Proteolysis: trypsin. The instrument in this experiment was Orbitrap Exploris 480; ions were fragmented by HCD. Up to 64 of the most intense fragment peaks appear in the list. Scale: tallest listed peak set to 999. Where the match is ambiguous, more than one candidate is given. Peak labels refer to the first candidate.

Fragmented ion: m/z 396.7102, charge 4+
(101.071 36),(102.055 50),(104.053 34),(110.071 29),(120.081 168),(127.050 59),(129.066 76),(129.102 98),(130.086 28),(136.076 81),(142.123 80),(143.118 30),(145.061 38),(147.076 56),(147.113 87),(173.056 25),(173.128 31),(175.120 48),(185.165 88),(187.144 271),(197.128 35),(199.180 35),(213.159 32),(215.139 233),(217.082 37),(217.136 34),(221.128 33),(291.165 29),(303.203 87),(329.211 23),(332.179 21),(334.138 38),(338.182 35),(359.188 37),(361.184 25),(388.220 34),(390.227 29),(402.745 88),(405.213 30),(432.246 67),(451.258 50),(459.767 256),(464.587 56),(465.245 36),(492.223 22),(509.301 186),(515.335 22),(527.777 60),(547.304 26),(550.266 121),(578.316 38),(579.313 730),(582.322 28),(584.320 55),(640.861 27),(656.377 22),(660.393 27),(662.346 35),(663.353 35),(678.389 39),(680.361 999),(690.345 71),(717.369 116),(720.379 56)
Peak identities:
175.120 y(1)
492.223 y(4)
717.369 y(6)
359.188 y(6)²⁺
527.777 y(9)²⁺
584.320 y(10)²⁺
640.861 y(11)²⁺
147.076 a(2)
102.055 imm. E
104.053 imm. M
110.071 imm. H
Putative IDs: {"SSEILSHIPKGEMR": "probable"}
Elemental formula: C67H114N20O22S
Mass error: -1.3 ppm
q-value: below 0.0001
Neutral mass: 1582.812 Da